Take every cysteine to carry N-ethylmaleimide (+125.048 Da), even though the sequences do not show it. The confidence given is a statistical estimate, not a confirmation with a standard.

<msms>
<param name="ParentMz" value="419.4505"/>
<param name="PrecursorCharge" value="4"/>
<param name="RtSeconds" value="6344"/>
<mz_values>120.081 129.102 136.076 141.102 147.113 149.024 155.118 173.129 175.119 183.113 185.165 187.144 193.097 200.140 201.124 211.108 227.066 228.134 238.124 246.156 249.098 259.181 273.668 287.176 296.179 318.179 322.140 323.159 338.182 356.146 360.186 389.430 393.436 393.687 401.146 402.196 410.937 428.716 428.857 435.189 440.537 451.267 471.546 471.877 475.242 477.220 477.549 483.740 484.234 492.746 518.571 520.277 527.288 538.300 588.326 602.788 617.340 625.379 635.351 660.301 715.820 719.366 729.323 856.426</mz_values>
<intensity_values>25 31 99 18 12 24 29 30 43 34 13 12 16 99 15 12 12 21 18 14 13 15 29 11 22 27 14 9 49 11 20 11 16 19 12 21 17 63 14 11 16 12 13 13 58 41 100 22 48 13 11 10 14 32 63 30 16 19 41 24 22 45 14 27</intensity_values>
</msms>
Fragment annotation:
* 136.076 = immonium Y
* 200.140 = a2
* 428.716 = y6^2
* 588.326 = y4
* 475.242 = y3
* 338.182 = y2
* 484.234 = y7-17^2
* 719.366 = y5
* 175.119 = y1
* 602.788 = y9^2
* 856.426 = y6
* 660.301 = y10^2
* 715.820 = y11-17^2
* 402.196 = y9^3
* 228.134 = b2
* 360.186 = y5^2
* 238.124 = y3^2
* 440.537 = y10^3
* 492.746 = y7^2
* 211.108 = b2-17
Leading candidate: NLQDGYQHMLHYR
Estimated probability: 99%
PTMs: none
Calculated mass: 1673.7733 Da
Precursor error: -0.2 ppm
Bond coverage: 10 of 12
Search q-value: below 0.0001
Observed mass: 1673.773 Da

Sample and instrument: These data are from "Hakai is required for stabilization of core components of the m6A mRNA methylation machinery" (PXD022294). The sample originates from Drosophila melanogaster. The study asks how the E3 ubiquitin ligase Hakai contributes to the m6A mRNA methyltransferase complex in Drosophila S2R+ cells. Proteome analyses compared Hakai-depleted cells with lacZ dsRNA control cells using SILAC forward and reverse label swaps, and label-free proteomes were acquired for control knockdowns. Conditions of this sample: strain: S2R+; material: cells; genotype: control knockdown (lacZ dsRNA). Peptides were generated by digestion with trypsin. MS2 spectra: HCD, acquired on Q Exactive Plus.